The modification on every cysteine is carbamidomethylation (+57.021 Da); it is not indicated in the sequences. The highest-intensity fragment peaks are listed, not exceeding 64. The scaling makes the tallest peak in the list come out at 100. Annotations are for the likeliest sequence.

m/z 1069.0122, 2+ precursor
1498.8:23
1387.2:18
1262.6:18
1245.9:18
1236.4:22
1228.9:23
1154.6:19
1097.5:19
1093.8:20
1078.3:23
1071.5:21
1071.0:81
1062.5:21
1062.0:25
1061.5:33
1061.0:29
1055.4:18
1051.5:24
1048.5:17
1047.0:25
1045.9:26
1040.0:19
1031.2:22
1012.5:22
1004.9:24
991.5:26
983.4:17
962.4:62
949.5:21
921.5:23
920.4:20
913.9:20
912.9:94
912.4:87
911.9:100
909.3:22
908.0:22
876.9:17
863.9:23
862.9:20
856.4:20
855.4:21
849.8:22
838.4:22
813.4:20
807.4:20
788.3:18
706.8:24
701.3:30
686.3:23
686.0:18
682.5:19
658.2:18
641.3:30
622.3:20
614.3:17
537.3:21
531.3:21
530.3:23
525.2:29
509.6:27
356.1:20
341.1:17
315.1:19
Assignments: 525.2 -> y5, 983.4 -> y9, 911.9 -> y17++, 962.4 -> y18++ +T, 315.1 -> b3 +NVT, 1154.6 -> b11, 622.3 -> b6-H2O, 909.3 -> b9-NH3, 838.4 -> b8-NH3 or y8-NH3, 855.4 -> y8 or b8
Likeliest peptide: NVTPEVSQADLQGLCSSFGK (confidence 0.90)
PTMs: only the fixed ones | Chemical formula: C90H145N25O33S | Monoisotopic mass: 2136.0157 Da | Error: -2.8 ppm | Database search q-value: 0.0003 | Observed mass: 2136.010 Da | Residues whose order the peaks leave open: N1-V2, P4-L11, Q12-C15, S16-K20

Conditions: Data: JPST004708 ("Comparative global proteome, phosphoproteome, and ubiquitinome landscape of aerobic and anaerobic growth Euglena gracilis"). Sample from Euglena gracilis. Sample details: strain: NIES-48; material: cells; treatment: anaerobic (sealed, dark, no shaking, 2 days); medium: nitrogen-free modified Cramer-Myers medium pH 3.5; extract: K-epsilon-GG ubiquitin remnant peptide enrichment; method: timsTOF HT, 60 min gradient, DDA. The proteins had been digested by trypsin. The fragment scans are low resolution (about ±0.5 m/z).